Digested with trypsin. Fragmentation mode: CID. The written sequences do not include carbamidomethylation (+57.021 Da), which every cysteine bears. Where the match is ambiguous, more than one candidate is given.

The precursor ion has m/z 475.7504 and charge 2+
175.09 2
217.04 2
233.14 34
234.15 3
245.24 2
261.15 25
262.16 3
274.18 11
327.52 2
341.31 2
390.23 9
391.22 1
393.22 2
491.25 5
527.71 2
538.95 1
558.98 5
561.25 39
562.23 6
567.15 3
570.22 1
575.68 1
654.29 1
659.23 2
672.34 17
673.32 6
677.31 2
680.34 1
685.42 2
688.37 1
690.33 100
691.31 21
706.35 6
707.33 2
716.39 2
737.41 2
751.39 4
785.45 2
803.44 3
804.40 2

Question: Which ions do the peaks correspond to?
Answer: 274.18 = y(2); 690.33 = y(6); 803.44 = y(7); 261.15 = b(2); 491.25 = b(4); 677.31 = b(6); 672.34 = y(6)-H2O; 673.32 = y(6)-NH3; 785.45 = y(7)-H2O; 393.22 = y(7)-H2O++

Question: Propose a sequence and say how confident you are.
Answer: FLETGEVR
Confidence: 98%

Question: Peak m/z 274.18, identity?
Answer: Assignment for m/z 274.18: y(2), i.e. the last 2 residues (VR), charge 1+.

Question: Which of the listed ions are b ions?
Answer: b2, b4 and b6.

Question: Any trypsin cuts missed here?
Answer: Zero.